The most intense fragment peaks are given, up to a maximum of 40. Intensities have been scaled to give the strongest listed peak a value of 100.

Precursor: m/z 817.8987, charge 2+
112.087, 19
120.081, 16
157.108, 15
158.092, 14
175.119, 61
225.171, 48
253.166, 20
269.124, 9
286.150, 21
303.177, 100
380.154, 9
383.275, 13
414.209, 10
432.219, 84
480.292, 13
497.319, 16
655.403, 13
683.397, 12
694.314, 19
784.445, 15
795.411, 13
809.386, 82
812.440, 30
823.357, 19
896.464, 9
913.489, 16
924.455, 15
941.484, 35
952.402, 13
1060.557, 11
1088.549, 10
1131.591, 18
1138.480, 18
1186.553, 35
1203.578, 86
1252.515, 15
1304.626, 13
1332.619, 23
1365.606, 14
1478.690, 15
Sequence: RLLNWEEFDEQR, 0.99
Formula: C72H107N21O23
Mass error: -1.2 ppm
Share of listed intensity explained: 91%
Observed mass: 1633.783 Da
Order not fixed by the main ion series: none
Peak labels: 303.177 [y2], 1203.578 [b9], 432.219 [y3], 809.386 [prec-NH3^2], 175.119 [y1], 1186.553 [b9-NH3], 941.484 [b7], 812.440 [b6], 1332.619 [b10], 286.150 [y2-NH3], 253.166 [b2-NH3], 112.087 [imm(R-NH3)], 694.314 [y5], 823.357 [y6], 1138.480 [y8], 913.489 [a7], 497.319 [b4], 120.081 [imm(F)], 1252.515 [y9], 924.455 [b7-NH3], 157.108 [y1-H2O], 1478.690 [y11], 784.445 [a6], 1365.606 [y10], 158.092 [y1-NH3], 952.402 [y7], 480.292 [b4-NH3], 795.411 [b6-NH3], 655.403 [a5], 1304.626 [a10], 383.275 [b3], 683.397 [b5], 1060.557 [a8], 1088.549 [b8], 414.209 [y3-H2O]

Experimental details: Recorded for this sample: run type: standard. Spectra were acquired by HCD fragmentation. Origin: chemical peptide synthesis.